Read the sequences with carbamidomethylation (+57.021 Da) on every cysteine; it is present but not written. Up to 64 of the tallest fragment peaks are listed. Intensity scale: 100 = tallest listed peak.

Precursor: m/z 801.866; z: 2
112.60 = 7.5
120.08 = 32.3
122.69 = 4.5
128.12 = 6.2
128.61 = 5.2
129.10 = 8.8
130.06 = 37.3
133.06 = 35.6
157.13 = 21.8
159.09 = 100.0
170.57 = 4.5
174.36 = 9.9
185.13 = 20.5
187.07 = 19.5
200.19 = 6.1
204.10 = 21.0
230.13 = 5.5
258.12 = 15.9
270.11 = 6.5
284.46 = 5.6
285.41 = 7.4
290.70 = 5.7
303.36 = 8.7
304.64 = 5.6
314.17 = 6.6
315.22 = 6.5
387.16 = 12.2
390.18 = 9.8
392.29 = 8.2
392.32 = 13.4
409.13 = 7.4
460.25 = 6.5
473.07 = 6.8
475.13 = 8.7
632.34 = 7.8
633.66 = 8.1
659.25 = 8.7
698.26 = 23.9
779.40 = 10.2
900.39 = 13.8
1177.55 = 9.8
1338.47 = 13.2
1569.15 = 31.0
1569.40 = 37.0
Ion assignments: imm W (159.09) | y1 (133.06) | a2 (157.13) | y2 (204.10) | b2 (185.13) | y2-17 (187.07) | b9 (900.39) | int AEW (387.16) | y3 (390.18) | b6 (659.25) | int EDDD (475.13) | b3 (314.17)
Rank 1: AIEDDDIGALAEWAN (confidence 0.99)
Modified residues: none
Formula: C69H103N17O27
Intensity explained: 43%
Protein's organism: Schistosoma mansoni
Neutral mass: 1601.717 Da
Order taken from the database: A1-I2, I7-A9, L10-E12

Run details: The sample comes from Schistosoma mansoni. Conditions of this sample: material: esophageal fragment of adult worm; time: adult, 45 days after mouse infection. Digestion of the proteins employed trypsin. Spectra from Q Exactive HF.